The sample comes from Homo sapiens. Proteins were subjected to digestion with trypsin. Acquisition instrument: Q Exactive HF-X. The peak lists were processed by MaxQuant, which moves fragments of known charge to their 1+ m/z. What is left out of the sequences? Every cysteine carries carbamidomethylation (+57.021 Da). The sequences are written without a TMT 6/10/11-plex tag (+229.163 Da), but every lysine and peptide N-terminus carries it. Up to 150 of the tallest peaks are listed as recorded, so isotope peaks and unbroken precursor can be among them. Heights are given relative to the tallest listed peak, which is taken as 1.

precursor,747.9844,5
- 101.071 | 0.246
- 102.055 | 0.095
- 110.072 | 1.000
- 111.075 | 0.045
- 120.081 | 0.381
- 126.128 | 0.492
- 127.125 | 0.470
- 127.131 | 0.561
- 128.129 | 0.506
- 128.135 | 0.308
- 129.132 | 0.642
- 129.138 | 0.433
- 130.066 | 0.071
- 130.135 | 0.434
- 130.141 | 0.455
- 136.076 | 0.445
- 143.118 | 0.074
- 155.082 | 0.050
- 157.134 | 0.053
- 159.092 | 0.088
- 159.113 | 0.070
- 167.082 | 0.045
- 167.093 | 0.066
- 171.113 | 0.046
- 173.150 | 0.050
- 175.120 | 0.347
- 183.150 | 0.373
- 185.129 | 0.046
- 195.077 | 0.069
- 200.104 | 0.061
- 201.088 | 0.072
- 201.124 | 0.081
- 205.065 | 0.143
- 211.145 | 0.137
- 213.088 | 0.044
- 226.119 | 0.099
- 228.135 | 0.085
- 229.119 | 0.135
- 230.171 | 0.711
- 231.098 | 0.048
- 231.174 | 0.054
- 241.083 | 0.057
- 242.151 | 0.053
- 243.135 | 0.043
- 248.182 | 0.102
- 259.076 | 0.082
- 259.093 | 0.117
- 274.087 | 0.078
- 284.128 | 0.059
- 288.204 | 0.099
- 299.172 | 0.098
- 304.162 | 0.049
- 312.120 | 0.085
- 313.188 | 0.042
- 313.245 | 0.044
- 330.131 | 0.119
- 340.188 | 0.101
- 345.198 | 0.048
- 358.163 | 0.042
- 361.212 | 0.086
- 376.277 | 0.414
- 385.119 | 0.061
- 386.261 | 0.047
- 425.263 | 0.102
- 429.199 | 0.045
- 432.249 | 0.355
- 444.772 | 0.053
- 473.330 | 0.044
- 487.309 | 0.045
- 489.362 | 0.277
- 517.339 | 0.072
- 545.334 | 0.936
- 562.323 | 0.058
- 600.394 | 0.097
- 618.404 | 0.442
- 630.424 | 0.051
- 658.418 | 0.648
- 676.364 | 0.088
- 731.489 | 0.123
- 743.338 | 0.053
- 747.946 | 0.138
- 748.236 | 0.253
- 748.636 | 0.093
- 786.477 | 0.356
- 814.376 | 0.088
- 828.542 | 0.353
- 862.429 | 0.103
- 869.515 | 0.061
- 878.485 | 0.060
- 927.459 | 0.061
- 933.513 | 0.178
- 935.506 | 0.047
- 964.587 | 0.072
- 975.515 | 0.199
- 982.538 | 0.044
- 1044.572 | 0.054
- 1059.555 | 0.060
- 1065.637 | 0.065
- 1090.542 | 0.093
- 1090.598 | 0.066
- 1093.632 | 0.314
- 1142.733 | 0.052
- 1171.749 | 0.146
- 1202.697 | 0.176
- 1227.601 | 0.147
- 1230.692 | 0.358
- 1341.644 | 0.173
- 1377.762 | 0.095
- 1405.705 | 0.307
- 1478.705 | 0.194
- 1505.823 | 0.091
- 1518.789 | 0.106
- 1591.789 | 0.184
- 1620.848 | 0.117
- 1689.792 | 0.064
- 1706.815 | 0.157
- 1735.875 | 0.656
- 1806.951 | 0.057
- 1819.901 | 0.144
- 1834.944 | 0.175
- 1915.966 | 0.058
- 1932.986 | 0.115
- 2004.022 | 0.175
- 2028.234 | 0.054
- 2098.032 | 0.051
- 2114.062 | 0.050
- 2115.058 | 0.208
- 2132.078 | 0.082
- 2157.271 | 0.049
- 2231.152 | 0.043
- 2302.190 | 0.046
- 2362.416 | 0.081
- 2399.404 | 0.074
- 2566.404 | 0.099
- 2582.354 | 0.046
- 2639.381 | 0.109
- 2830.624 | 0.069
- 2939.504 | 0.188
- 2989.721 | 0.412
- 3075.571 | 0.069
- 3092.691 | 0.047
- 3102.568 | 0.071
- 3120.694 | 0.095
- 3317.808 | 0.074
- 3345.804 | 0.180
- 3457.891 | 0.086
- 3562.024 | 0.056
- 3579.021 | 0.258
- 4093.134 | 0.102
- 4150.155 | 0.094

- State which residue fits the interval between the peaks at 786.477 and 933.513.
  The gap amounts to 147.036; the matching residue is methionine (M) with oxidation at residue mass 147.035.

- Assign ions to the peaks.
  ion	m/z
y1	175.120
y2	288.204
y3	425.263
y4	562.323
y5	676.364
y7	862.429
y8	975.515
y9	1090.542
y10	1227.601
y11	1341.644
y12	1478.705
y13	1591.789
y14	1706.815
y15	1819.901
y16	1932.986
y17	2004.022
y18	2132.078
y19	2231.152
y20	2302.190
b1	361.212
b2	432.249
b3	545.334
b4	658.418
b5	786.477
b6	933.513
y14-NH3	1689.792
y16-NH3	1915.966
y18-H2O	2114.062
y18-NH3	2115.058
b6-CH4SO	869.515
b8-H2O	1059.555
b22-CH4SO	2582.354
a3	517.339
a4	630.424
int(AVQ)	299.172
int(EEA-H2O)	312.120
int(QAL)	313.188
int(EEA)	330.131
int(VEE)	358.163
int(VEEA)	429.199
imm. Q	101.071
imm. E	102.055
imm. H	110.072
intact tag	230.171
reporter ion	126.128
reporter ion	127.125
reporter ion	127.131
reporter ion	128.129
reporter ion	128.135
reporter ion	129.132
reporter ion	129.138
reporter ion	130.135
reporter ion	130.141
imm. H isotope	111.075
intact tag isotope	231.174

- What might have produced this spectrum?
  MALIQM(+15.99)GSVEEAVQALIDLHNHDLGENHHLR
Match confidence: 99%

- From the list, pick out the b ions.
  b1, b2, b3, b4, b5 and b6.

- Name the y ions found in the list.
  y1, y2, y3, y4, y5, y7, y8, y9, y10, y11, y12, y13, y14, y15, y16, y17, y18, y19 and y20.

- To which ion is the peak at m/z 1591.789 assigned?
  m/z 1591.789 = y13; the last 13 residues (LHNHDLGENHHLR), charge 1+.